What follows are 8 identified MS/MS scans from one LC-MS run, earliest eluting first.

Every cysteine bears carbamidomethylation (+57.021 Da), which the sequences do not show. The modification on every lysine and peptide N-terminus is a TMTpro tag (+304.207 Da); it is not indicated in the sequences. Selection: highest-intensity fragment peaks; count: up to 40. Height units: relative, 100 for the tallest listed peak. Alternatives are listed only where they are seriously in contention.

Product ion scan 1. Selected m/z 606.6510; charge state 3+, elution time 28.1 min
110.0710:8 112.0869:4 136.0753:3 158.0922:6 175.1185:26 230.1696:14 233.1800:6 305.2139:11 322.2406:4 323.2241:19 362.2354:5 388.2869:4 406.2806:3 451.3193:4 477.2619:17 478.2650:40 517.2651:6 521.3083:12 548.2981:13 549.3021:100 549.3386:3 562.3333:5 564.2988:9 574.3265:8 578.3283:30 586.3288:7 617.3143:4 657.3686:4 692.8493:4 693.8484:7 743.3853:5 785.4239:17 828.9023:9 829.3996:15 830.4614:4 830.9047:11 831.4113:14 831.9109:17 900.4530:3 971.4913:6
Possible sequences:
#1 EAADRADGAAPGVASR 99%
Modifications: only the fixed ones | Matched intensity: 23% | Protein's organism: Homo sapiens | Order not shown by the fragments: A2-D4, G8-A9, P11-G12, A14-S15
Peak annotations: 175.1185 -> y(1), 785.4239 -> y(9), 305.2139 -> whole tag, 564.2988 -> y(12)++, 586.3288 -> y(6), 693.8484 -> b(12)++, 517.2651 -> b(7)++, 158.0922 -> y(1)-NH3, 971.4913 -> y(11), 743.3853 -> b(13)++, 112.0869 -> Imm-R-NH3, 692.8493 -> y(15)++, 657.3686 -> y(7), 900.4530 -> y(10)

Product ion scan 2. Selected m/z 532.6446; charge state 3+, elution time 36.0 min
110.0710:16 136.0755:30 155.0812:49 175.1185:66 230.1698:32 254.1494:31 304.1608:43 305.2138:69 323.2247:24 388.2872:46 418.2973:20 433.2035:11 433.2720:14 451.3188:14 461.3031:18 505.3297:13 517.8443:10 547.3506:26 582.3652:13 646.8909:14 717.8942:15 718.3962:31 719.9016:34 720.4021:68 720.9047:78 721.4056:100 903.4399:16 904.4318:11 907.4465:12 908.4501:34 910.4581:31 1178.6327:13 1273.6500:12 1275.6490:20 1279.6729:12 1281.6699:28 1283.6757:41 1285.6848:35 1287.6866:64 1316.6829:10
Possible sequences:
#1 ISPKEEER 99%
Modifications: only the fixed ones | Matched intensity: 22% | Protein's organism: Homo sapiens | Order not shown by the fragments: P3-K4
Peak annotations: 305.2138 -> whole tag, 175.1185 -> y(1), 304.1608 -> y(2), 418.2973 -> b(1), 646.8909 -> b(6)++, 582.3652 -> b(5)++, 505.3297 -> b(2), 1178.6327 -> y(7), 433.2035 -> y(3), 517.8443 -> b(4)++

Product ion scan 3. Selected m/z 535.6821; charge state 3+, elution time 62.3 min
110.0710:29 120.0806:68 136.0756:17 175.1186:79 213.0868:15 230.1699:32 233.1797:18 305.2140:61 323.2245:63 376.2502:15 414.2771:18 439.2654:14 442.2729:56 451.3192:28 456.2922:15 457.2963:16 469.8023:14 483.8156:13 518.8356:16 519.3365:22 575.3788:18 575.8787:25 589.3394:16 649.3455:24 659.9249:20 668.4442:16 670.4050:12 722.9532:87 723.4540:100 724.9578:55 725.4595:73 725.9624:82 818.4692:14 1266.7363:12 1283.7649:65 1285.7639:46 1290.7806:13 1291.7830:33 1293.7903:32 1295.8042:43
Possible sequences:
#1 AKEVLPAIR 90%
Modifications: only the fixed ones | Matched intensity: 19% | Protein's organism: Homo sapiens | Order not shown by the fragments: K2-E3, P6-I8
Peak annotations: 175.1186 -> y(1), 305.2140 -> whole tag, 575.8787 -> b(5)++ 13C, 575.3788 -> b(5)++, 668.4442 -> y(6), 518.8356 -> b(4)++, 376.2502 -> b(1), 456.2922 -> y(4), 439.2654 -> y(4)-NH3

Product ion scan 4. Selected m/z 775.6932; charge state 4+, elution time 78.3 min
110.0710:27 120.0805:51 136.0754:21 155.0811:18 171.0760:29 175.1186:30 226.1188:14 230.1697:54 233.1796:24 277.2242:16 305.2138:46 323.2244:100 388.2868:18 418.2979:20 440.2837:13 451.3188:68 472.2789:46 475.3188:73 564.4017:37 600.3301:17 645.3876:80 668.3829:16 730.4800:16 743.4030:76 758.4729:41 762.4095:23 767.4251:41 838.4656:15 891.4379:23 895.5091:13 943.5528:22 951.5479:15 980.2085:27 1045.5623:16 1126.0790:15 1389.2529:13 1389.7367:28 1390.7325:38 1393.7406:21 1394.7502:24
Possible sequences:
#1 LKGTEDELDKYSEDLK 90%
Modifications: only the fixed ones | Matched intensity: 16% | Protein's organism: Homo sapiens | Order not shown by the fragments: K2-Y11, S12-D14
Peak annotations: 451.3188 -> y(1), 305.2138 -> whole tag, 564.4017 -> y(2), 136.0754 -> Imm-Y, 418.2979 -> b(1), 895.5091 -> y(5)

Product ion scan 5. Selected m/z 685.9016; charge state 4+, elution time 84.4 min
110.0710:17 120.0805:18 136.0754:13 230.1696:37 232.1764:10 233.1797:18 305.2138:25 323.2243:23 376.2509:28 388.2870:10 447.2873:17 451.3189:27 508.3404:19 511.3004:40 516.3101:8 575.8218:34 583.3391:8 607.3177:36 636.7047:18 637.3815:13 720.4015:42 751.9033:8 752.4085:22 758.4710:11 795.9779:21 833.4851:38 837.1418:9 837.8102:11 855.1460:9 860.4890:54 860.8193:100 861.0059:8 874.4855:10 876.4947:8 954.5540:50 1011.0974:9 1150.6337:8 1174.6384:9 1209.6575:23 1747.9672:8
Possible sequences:
#1 AACLLPKLDELRDEGK 99%
Modifications: only the fixed ones | Matched intensity: 52% | Protein's organism: Homo sapiens | Order not shown by the fragments: P6-D9, L11-R12
Peak annotations: 954.5540 -> y(11)++, 720.4015 -> b(4), 511.3004 -> y(6)++, 833.4851 -> b(5), 607.3177 -> b(3), 575.8218 -> y(7)++, 376.2509 -> b(1), 451.3189 -> y(1), 305.2138 -> whole tag, 752.4085 -> y(4), 795.9779 -> b(9)++, 508.3404 -> y(2), 636.7047 -> y(11)+++, 447.2873 -> b(2), 637.3815 -> y(3), 758.4710 -> PKLD internal, 1011.0974 -> y(12)++, 1150.6337 -> y(7)

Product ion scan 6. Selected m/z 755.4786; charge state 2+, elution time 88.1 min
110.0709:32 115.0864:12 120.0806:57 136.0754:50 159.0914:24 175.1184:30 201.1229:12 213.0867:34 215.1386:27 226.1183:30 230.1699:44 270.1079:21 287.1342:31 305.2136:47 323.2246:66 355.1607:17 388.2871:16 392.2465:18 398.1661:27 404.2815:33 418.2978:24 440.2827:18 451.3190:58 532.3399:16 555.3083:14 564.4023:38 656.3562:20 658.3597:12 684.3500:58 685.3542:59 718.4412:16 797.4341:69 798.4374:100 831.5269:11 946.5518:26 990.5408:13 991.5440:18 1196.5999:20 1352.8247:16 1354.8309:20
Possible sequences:
#1 VSINIDLK 90%
Modifications: only the fixed ones | Matched intensity: 18% | Protein's organism: Homo sapiens | Order not shown by the fragments: S2-N4
Peak annotations: 451.3190 -> y(1), 305.2136 -> whole tag, 564.4023 -> y(2), 404.2815 -> b(1), 946.5518 -> b(6), 718.4412 -> b(4), 831.5269 -> b(5)

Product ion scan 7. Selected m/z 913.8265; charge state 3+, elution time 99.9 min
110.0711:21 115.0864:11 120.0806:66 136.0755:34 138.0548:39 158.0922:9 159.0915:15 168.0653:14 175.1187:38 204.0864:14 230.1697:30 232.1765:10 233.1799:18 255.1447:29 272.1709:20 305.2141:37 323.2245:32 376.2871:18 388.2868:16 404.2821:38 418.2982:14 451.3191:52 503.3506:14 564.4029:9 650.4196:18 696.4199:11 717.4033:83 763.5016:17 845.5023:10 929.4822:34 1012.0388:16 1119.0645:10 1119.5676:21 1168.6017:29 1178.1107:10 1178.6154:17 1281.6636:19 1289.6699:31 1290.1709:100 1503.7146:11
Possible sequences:
#1 VVFLNTQLCQFRPDAFGGLPR 90%
Modifications: only the fixed ones | Matched intensity: 52% | Protein's organism: Homo sapiens | Order not shown by the fragments: N5-R12, P13-D14, A15-G18
Peak annotations: 717.4033 -> y(7), 120.0806 -> Imm-F, 175.1187 -> y(1), 404.2821 -> b(1), 305.2141 -> whole tag, 929.4822 -> y(9), 1168.6017 -> y(20)++, 255.1447 -> y(2)-NH3, 1119.5676 -> y(19)++ 13C, 272.1709 -> y(2), 650.4196 -> b(3), 376.2871 -> a(1), 1178.6154 -> b(18)++ 13C, 763.5016 -> b(4), 1012.0388 -> b(14)++, 503.3506 -> b(2), 1503.7146 -> y(13)-NH3, 1178.1107 -> b(18)++, 1119.0645 -> y(19)++, 158.0922 -> y(1)-NH3

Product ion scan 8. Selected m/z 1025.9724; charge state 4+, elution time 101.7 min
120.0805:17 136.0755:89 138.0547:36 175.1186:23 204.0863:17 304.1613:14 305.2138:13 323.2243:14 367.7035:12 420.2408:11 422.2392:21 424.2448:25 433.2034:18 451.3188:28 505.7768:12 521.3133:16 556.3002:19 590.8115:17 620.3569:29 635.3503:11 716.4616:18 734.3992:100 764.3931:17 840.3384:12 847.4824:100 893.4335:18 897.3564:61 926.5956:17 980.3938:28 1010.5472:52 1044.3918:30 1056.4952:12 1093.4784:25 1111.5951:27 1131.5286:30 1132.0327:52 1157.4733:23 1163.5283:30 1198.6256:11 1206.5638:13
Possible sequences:
#1 DTVNLYTSSGCLCPPLNVNEEYIIM(+15.99)GYEDEER 90%
Modifications: oxidation on M25 | Matched intensity: 74% | Protein's organism: Homo sapiens | Order not shown by the fragments: T2-V3, S9-C13, P14-I23, Y27-D29
Peak annotations: 847.4824 -> b(5), 734.3992 -> b(4), 136.0755 -> Imm-Y, 897.3564 -> y(7), 1132.0327 -> y(19)-CH4SO++ 13C, 1010.5472 -> b(6), 1131.5286 -> y(19)-CH4SO++, 1044.3918 -> y(8), 1163.5283 -> y(19)++, 620.3569 -> b(3), 980.3938 -> y(8)-CH4SO, 1111.5951 -> b(7), 1093.4784 -> y(9)-CH4SO, 1157.4733 -> y(9), 175.1186 -> y(1), 422.2392 -> PPLN internal, 433.2034 -> y(3), 304.1613 -> y(2), 305.2138 -> whole tag, 1206.5638 -> y(10)-CH4SO, 840.3384 -> y(6), 1198.6256 -> b(8), 420.2408 -> b(1), 635.3503 -> PPLNVN internal

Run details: Origin (species): Homo sapiens. The digesting enzyme was trypsin. The instrument in this experiment was Orbitrap Exploris 480; ions were fragmented by HCD.